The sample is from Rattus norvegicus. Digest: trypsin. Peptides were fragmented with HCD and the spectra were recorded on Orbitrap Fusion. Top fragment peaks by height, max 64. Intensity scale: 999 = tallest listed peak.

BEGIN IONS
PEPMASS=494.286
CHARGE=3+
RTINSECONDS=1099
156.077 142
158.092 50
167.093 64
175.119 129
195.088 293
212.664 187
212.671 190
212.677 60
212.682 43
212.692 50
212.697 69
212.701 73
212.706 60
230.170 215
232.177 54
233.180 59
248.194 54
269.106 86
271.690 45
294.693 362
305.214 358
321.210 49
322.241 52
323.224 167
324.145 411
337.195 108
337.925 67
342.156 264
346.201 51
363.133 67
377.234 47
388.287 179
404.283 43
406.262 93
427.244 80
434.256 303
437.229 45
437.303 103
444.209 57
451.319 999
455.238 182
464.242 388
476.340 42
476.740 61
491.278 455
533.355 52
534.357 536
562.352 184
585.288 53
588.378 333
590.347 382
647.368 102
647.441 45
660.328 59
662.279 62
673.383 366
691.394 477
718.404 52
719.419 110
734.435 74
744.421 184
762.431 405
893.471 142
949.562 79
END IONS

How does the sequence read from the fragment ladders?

Taking the precursor at m/z 494.286 with its charge of 3+, we get a neutral mass of 1479.836 Da.

Reading from the C-terminal end, the y series starts at water plus a proton (19.018):
y1 451.319: +432.301 = K(+304.21)
y2 588.378: +137.059 = H
y3 719.419: +131.041 = M
Beyond the last y ion, up to the whole peptide (MH+): 761.42 = residues left unassigned

In the b series, reading runs from the N-terminus and begins at a proton (1.007):
b1 434.256: +433.249 = E with the terminal +304.21
b2 491.278: +57.022 = G
b3 590.347: +99.069 = V
b4 691.394: +101.047 = T
b5 762.431: +71.037 = A
b6 893.471: +131.040 = M
Step from the last b ion to MH+ less water: 569.36 = perhaps H + K(+304.21) (order unknown)

The peptide in the match is [TMTpro]-EGVTAMHK[TMTpro], at 1479.836 Da by calculation.

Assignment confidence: confident, 99%
Peak annotations:
451.319,y(1)
691.394,b(4)
491.278,b(2)
762.431,b(5)
590.347,b(3)
673.383,b(4)-H2O
294.693,y(2)^2
305.214,tag ion
588.378,y(2)
434.256,b(1)
744.421,b(5)-H2O
562.352,a(3)
893.471,b(6)
719.419,y(3)
406.262,a(1)
269.106,int(MH)
734.435,a(5)